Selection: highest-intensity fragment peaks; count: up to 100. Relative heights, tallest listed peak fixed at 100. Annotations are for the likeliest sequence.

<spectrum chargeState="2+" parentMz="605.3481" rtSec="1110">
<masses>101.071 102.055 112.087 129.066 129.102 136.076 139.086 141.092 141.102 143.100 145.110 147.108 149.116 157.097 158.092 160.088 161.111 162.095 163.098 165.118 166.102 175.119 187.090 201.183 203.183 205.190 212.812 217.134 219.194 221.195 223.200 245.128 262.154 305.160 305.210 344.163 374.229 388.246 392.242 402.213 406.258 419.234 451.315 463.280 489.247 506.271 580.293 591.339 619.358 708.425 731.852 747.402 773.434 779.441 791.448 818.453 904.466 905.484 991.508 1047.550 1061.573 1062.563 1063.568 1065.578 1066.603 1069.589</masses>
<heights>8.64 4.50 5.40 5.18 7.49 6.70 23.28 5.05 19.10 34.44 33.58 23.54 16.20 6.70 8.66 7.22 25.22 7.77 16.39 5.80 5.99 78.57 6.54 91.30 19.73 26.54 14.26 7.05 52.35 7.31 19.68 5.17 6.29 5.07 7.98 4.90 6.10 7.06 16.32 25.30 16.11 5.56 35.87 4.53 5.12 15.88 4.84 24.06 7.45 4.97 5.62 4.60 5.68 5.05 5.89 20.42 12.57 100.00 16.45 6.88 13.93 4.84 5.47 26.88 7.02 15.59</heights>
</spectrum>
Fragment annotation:
* 175.12 = y1 +R
* 419.23 = y3 +PF
* 506.27 = y4 +S
* 619.36 = y5 +I
* 747.40 = y6 +Q
* 818.45 = y7 +A
* 392.24 = b1 +(itraq8)-S
* 463.28 = b2 +A
* 591.34 = b3 +Q
* 791.45 = b5 +IS
* 158.09 = y1-NH3
* 305.16 = y2-NH3
* 402.21 = y3-NH3
* 489.25 = y4-NH3
* 245.13 = y4-NH3++
* 773.43 = b5-H2O
* 101.07 = imm Q
* 112.09 = imm R-NH3
* 305.21 = intact tag
Interpretation: (itraq8)-SAQISPFR 0.99
Mods: an iTRAQ 8-plex tag on the N-terminus
Formula: C47[13C]7H88N15[15N]O15
Calculated mass: 1208.6820 Da
Precursor error: -0.3 ppm
Matched intensity: 24%
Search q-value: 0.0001
Source protein: NAD(P) transhydrogenase, mitochondrial (A0A3Q1H1D4)
Position in protein: 464-471
Observed mass: 1208.682 Da
Order not shown by the fragments: P6-F7

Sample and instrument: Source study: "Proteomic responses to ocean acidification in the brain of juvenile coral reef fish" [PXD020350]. In terms of species, the sample is from Acanthochromis polyacanthus. Sample details: material: whole brain; time: juvenile, 5 weeks old; extract: protein, tryptic peptides, SCX fractionated; mixed channels: control and elevated CO2 (short-term, long-term, inter-generational) for sensitive and tolerant parental phenotypes. Enzyme used for proteolysis: trypsin. Analysis was carried out on Q Exactive HF.